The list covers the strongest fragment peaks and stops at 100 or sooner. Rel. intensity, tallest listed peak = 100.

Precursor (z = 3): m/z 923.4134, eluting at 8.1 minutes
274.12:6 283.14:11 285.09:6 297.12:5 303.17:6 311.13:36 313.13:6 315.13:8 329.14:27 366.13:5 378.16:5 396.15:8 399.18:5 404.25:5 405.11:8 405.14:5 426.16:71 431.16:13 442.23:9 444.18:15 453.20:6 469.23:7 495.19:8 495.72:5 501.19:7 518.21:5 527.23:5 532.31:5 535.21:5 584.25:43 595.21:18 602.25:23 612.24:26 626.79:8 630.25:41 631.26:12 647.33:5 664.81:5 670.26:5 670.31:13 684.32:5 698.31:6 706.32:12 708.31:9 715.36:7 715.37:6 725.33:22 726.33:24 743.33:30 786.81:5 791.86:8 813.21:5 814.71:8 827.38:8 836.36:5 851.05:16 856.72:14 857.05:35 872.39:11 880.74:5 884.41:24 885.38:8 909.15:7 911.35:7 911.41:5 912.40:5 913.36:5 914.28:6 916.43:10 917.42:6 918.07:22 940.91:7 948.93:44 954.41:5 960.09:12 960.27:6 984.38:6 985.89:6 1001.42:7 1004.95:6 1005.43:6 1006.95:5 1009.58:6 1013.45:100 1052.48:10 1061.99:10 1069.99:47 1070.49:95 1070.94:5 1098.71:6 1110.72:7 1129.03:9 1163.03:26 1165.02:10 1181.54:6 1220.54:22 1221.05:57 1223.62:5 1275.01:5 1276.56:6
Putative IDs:
* EAQDWLEENAATASAEDFEEQKEK (secure)
Elemental formula: C117H174N30O48
Calculated mass: 2767.2097 Da
Explained intensity: 62%
Bonds covered: 15 of 23
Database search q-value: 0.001
Taxon: Chaetomium globosum
Observed mass: 2767.218 Da
Order taken from the database: E1-A2, A11-A13, D17-E20, K22-K24
Fragment ions: 311.13 b3-H2O, 315.13 internal AQD, 329.14 b3, 404.25 y3, 426.16 b4-H2O, 444.18 b4, 532.31 y4, 602.25 a5, 612.24 b5-H2O, 626.79 y10^2+, 630.25 b5, 670.31 y11^2+, 725.33 b6-H2O, 743.33 b6, 791.86 y14^2+, 827.38 y15^2+, 856.72 y22^3+, 857.05 y22^3+ M+1, 872.39 b7, 884.41 y16^2+, 917.42 p-H2O^3+, 948.93 y17^2+, 984.38 b8-NH3, 1001.42 b8, 1004.95 y18-NH3^2+, 1013.45 y18^2+, 1052.48 y8, 1069.99 y19^2+, 1070.49 y19^2+ M+1, 1163.03 y20^2+, 1181.54 y9, 1220.54 y21^2+, 1221.05 y21^2+ M+1

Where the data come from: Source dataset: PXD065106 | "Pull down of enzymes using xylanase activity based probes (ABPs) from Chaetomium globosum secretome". The sample analysed here came from Chaetomium globosum. Activity-based probe pull-down of xylanases from the secretome of Chaetomium globosum grown on arabinoxylan. Biotinylated probe 3-Bio was compared with a DMSO control to find arabinoxylan-specific xylanases by streptavidin enrichment and LC-MS/MS. Recorded for this sample: material: secretome; medium: Mandels medium with 10 g/L arabinoxylan; extract: streptavidin bead pull-down, tryptic digest. The proteins had been digested by trypsin. For these measurements the instrument was timsTOF HT.